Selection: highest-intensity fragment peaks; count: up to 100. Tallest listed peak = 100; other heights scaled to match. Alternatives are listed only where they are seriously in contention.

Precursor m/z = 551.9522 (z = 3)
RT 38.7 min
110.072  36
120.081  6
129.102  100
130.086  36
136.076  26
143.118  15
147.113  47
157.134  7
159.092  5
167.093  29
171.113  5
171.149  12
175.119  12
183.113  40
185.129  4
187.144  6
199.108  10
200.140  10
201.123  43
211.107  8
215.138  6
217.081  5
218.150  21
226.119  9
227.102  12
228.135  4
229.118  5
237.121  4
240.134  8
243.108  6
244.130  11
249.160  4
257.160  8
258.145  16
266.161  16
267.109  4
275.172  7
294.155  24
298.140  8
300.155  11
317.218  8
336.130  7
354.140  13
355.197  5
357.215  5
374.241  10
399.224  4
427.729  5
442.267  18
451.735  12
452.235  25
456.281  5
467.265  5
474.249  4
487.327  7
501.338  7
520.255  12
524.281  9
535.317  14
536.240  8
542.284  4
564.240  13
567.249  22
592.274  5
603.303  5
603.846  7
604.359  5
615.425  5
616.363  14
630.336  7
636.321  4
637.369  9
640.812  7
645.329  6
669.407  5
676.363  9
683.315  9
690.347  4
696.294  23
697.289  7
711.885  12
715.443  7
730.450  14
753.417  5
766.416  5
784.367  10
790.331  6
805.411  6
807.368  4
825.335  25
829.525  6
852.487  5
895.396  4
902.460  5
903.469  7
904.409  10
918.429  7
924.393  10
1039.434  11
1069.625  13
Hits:
1. [Carbamidomethyl]-HVASDEEVDKIVQK, probability 40%
2. H[Carbamidomethyl]VASDEEVDKIVQK, probability 30%
The site of the modification is ambiguous.
Measured neutral mass: 1652.835 Da
Peak assignments for the first candidate: 147.113 y1; 275.172 y2; 374.241 y3; 487.327 y4; 615.425 y5; 730.450 y6; 829.525 y7; 645.329 y11++; 294.155 b2; 567.249 b5; 696.294 b6; 825.335 b7; 924.393 b8; 1039.434 b9; 640.812 b11++; 690.347 b12++; 129.102 y1-H2O; 130.086 y1-NH3; 257.160 y2-H2O; 258.145 y2-NH3; 357.215 y3-NH3; 636.321 y11-H2O++; 167.093 a1; 266.161 a2; 456.281 int(VDKI); 110.072 immonium H

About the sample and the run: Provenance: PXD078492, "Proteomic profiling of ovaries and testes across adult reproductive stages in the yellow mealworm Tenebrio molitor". The biological source of the sample is Tenebrio molitor. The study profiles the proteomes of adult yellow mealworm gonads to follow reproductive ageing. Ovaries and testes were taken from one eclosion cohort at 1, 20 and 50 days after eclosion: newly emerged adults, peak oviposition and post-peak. Sample details: material: ovary; time: 1 days post-eclosion. The digest was prepared with trypsin. Data were collected with HCD fragmentation on Q Exactive HF.